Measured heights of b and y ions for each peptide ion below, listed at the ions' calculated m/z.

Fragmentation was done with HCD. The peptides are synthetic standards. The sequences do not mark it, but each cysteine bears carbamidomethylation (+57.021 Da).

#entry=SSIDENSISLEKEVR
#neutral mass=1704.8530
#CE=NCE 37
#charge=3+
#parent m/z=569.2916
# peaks
175.071  0.139 [b2]
175.119  0.147 [y1]
274.187  0.271 [y2]
288.155  0.021 [b3]
403.230  0.079 [y3]
430.745  0.105 [y7(2+)]
487.287  0.042 [y8(2+)]
530.803  0.062 [y9(2+)]
531.325  0.195 [y4]
587.825  0.083 [y10(2+)]
652.346  0.063 [y11(2+)]
660.367  0.205 [y5]
709.860  0.170 [y12(2+)]
766.402  0.021 [y13(2+)]
773.452  0.225 [y6]
860.484  1.000 [y7]
973.568  0.255 [y8]
1060.600  0.206 [y9]
1174.643  0.104 [y10]
1303.685  0.014 [y11]

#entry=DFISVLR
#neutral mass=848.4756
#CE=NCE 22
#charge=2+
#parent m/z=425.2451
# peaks
175.119  0.028 [y1]
263.103  0.556 [b2]
288.203  0.045 [y2]
294.197  0.080 [y5(2+)]
367.732  0.010 [y6(2+)]
376.187  0.062 [b3]
387.271  0.091 [y3]
463.219  0.017 [b4]
474.303  1.000 [y4]
562.287  0.002 [b5]
587.388  0.907 [y5]
734.456  0.004 [y6]

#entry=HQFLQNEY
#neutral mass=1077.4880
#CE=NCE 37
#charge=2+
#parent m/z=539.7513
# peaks
182.081  1.000 [y1]
266.125  0.573 [b2]
413.193  0.543 [b3]
526.277  0.468 [b4]
654.336  0.233 [b5]
768.379  0.187 [b6]

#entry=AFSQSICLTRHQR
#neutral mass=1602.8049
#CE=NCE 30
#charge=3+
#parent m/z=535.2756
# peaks
175.119  0.025 [y1]
219.113  0.084 [b2]
303.178  0.004 [y2]
306.145  0.014 [b3]
405.738  0.004 [y6(2+)]
440.236  0.013 [y3]
485.754  0.046 [y7(2+)]
542.296  0.068 [y8(2+)]
585.812  0.286 [y9(2+)]
649.841  0.170 [y10(2+)]
651.325  0.003 [b11(2+)]
693.357  1.000 [y11(2+)]
766.891  0.036 [y12(2+)]

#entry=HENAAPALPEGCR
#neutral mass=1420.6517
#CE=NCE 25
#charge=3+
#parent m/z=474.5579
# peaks
175.119  0.010 [y1]
262.117  0.037 [b5(2+)]
267.109  0.016 [b2]
309.637  0.739 [y5(2+)]
310.643  0.226 [b6(2+)]
346.162  0.097 [b7(2+)]
366.179  0.043 [y6(2+)]
381.152  0.013 [b3]
392.171  0.099 [y3]
402.704  0.005 [b8(2+)]
450.224  0.063 [y8(2+)]
452.189  0.084 [b4]
521.214  0.094 [y4]
523.226  0.342 [b5]
618.266  1.000 [y5]
620.279  0.019 [b6]
691.316  0.631 [b7]
731.350  0.043 [y6]
802.388  0.028 [y7]
804.400  0.196 [b8]
899.440  0.047 [y8]